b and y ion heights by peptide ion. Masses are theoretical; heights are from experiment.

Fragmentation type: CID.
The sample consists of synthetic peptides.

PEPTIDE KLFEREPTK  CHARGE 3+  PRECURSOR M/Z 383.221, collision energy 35
147.1128[50] <y1+>
315.6821[60] <y5++>
345.2133[60] <y3+>
402.2242[30] <b6++>
453.7376[460] <y7++>
501.2744[110] <b8++>
510.2797[999] <y8++>

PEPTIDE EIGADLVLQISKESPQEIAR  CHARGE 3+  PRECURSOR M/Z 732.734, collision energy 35
243.1339[20] <b2+>
244.6450[40] <y4++>
246.1561[30] <y2+>
300.1554[10] <b3+>
357.2007[180] <y6++>
359.2401[40] <y3+>
400.7167[70] <y7++>
486.2195[20] <b5+>
488.2827[90] <y4+>
529.2855[110] <y9++>
572.8015[190] <y10++>
599.3035[50] <b6+>
616.3413[140] <y5+>
629.3435[150] <y11++>
634.3665[60] <b12++>
693.3728[190] <y12++>
698.3719[120] <b7+>
713.3940[999] <y6+>
742.4037[20] <b14++>
749.9149[350] <y13++>
790.9302[50] <b15++>
799.4490[380] <y14++>
800.4261[270] <y7+>
811.4560[40] <b8+>
854.9594[30] <b16++>
855.9911[280] <y15++>
913.5045[509] <y16++>
919.4807[50] <b17++>
929.4687[190] <y8+>
939.5146[40] <b9+>
949.0231[40] <y17++>
976.0228[30] <b18++>
977.5338[809] <y18++>
1011.5413[50] <b19++>
1034.0758[20] <y19++>
1052.5986[20] <b10+>
1057.5636[20] <y9+>
1139.6306[30] <b11+>
1483.8003[20] <b14+>

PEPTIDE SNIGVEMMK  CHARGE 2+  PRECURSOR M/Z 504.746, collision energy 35
202.0822[360] <b2+>
278.1533[30] <y2+>
315.1663[220] <b3+>
372.1878[30] <b4+>
404.2088[70] <y7++>
409.1938[60] <y3+>
461.2303[20] <y8++>
471.2562[90] <b5+>
538.2364[320] <y4+>
600.2988[20] <b6+>
637.3048[140] <y5+>
694.3262[999] <y6+>
731.3392[20] <b7+>
807.4103[390] <y7+>
862.3798[30] <b8+>

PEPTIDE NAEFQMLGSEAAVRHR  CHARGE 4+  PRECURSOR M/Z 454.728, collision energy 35
186.0873[10] <b2+>
328.1774[20] <y9+++>
355.2144[10] <y6++>
365.8721[80] <y10+++>
409.5523[50] <y11+++>
419.7357[20] <y7++>
463.2518[60] <y8++>
491.7625[999] <y9++>
501.2613[30] <y13+++>
544.2755[50] <y14+++>
548.3045[120] <y10++>
567.9545[10] <y15+++>
590.2569[80] <b5+>
613.8248[60] <y11++>
721.2974[180] <b6+>

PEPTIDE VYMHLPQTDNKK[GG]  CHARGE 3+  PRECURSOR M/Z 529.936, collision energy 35
252.1505[20] <y3++>
261.1557[20] <y1+>
263.1390[160] <b2+>
360.1878[70] <y5++>
371.1913[20] <b6++>
389.2507[30] <y2+>
394.1795[20] <b3+>
424.2170[30] <y6++>
435.2206[220] <b7++>
472.7434[280] <y7++>
485.7444[160] <b8++>
503.2936[200] <y3+>
543.2579[40] <b9++>
597.8149[110] <y9++>
600.2793[30] <b10++>
618.3206[180] <y4+>
644.3225[100] <b5+>
663.3351[999] <y10++>
664.3268[170] <b11++>
719.3682[310] <y5+>
741.3752[30] <b6+>
744.8668[400] <y11++>
847.4268[10] <y6+>
869.4338[40] <b7+>
944.4796[50] <y7+>
1057.5636[10] <y8+>

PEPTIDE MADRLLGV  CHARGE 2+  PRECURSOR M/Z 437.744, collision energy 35
175.1077[500] <y2+>
203.0849[120] <b2+>
288.1918[100] <y3+>
318.1118[30] <b3+>
336.7056[160] <y6++>
350.6942[80] <b6++>
372.2242[20] <y7++>
379.2049[90] <b7++>
401.2758[40] <y4+>
474.2129[50] <b4+>
557.3770[50] <y5+>
587.2970[190] <b5+>
672.4039[410] <y6+>
700.3810[999] <b6+>
743.4410[310] <y7+>
757.4025[190] <b7+>

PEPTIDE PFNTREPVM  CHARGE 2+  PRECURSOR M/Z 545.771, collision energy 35
245.1284[150] <b2+>
249.1267[40] <y2+>
308.6637[30] <b5++>
346.1795[120] <y3+>
359.1714[70] <b3+>
366.6891[10] <y6++>
373.1850[60] <b6++>
421.7114[320] <b7++>
460.2191[40] <b4+>
471.2456[999] <b8++>
475.2221[70] <y4+>
497.2448[20] <y8++>
616.3202[100] <b5+>
631.3232[50] <y5+>
732.3709[90] <y6+>
745.3628[270] <b6+>
842.4155[30] <b7+>
846.4138[390] <y7+>
941.4839[160] <b8+>
993.4822[80] <y8+>

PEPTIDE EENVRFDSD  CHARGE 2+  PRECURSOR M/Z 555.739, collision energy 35
221.0768[218] <y2+>
259.0925[51] <b2+>
336.1038[64] <y3+>
369.6745[38] <y6++>
373.1354[38] <b3+>
388.1903[26] <b6++>
426.6960[743] <y7++>
445.7038[141] <b7++>
472.2038[205] <b4+>
483.1722[307] <y4+>
489.2198[166] <b8++>
491.2173[128] <y8++>
628.3049[141] <b5+>
639.2733[999] <y5+>
738.3417[102] <y6+>
775.3734[77] <b6+>
852.3846[179] <y7+>
890.4003[115] <b7+>
977.4323[13] <b8+>

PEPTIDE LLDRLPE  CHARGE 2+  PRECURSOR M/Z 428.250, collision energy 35
227.1754[290] <b2+>
245.1132[370] <y2+>
306.1974[10] <b5++>
315.1663[30] <y5++>
342.2024[40] <b3+>
354.7238[210] <b6++>
358.1973[30] <y3+>
371.7083[60] <y6++>
498.3035[30] <b4+>
514.2984[50] <y4+>
611.3875[430] <b5+>
629.3253[999] <y5+>
742.4094[100] <y6+>

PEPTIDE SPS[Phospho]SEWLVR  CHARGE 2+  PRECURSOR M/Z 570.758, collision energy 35
175.1190[250] <y1+>
185.0921[330] <b2+>
274.1874[420] <y2+>
287.1790[80] <y4++>
351.7003[10] <y5++>
352.0904[60] <b3+>
387.2714[509] <y3+>
395.2163[50] <y6++>
439.1225[70] <b4+>
478.7155[270] <y7++>
527.2419[999] <y8++>
573.3508[110] <y4+>
702.3933[280] <y5+>
754.2444[150] <b6+>
789.4254[490] <y6+>
867.3284[120] <b7+>
956.4237[280] <y7+>
966.3969[110] <b8+>

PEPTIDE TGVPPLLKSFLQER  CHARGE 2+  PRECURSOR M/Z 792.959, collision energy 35
615.8639[30] <y10++>
664.3903[999] <y11++>
678.4185[20] <b7+>
692.3726[10] <y5+>
713.9245[20] <y12++>
779.4046[50] <y6+>
907.4996[50] <y7+>
1020.5837[30] <y8+>
1230.7205[30] <y10+>
1327.7732[30] <y11+>

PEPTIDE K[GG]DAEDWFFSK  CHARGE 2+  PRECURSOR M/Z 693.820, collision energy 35
234.1448[170] <y2+>
358.1721[300] <b2+>
381.2133[400] <y3+>
429.2092[180] <b3+>
430.1827[80] <b6++>
503.7169[30] <b7++>
515.2374[10] <y8++>
528.2817[549] <y4+>
558.2518[250] <b4+>
572.7509[20] <y9++>
577.2511[50] <b8++>
620.7671[40] <b9++>
673.2787[440] <b5+>
714.3610[679] <y5+>
829.3879[470] <y6+>
859.3581[260] <b6+>
958.4305[400] <y7+>
1006.4265[340] <b7+>
1029.4677[999] <y8+>
1144.4945[200] <y9+>
1153.4949[330] <b8+>
1240.5270[150] <b9+>

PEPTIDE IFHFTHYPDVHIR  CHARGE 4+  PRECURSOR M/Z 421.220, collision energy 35
175.1190[20] <y1+>
213.1346[210] <y3++>
261.1598[60] <b2+>
262.6688[999] <y4++>
288.2030[140] <y2+>
300.4960[10] <y7+++>
346.1823[20] <y8+++>
368.7086[230] <y6++>
379.8648[10] <y9+++>
392.2005[60] <b6++>
398.2187[30] <b3+>
425.2619[30] <y3+>
428.8876[10] <y10+++>
450.2403[140] <y7++>
465.5595[20] <b11+++>
473.7321[100] <b7++>
474.5739[809] <y11+++>
518.7698[10] <y8++>
523.5967[559] <y12+++>
569.2936[20] <y9++>
579.7720[649] <b9++>
629.3062[20] <b10++>
642.8278[50] <y10++>
736.4100[60] <y6+>
783.3937[20] <b6+>
946.4570[20] <b7+>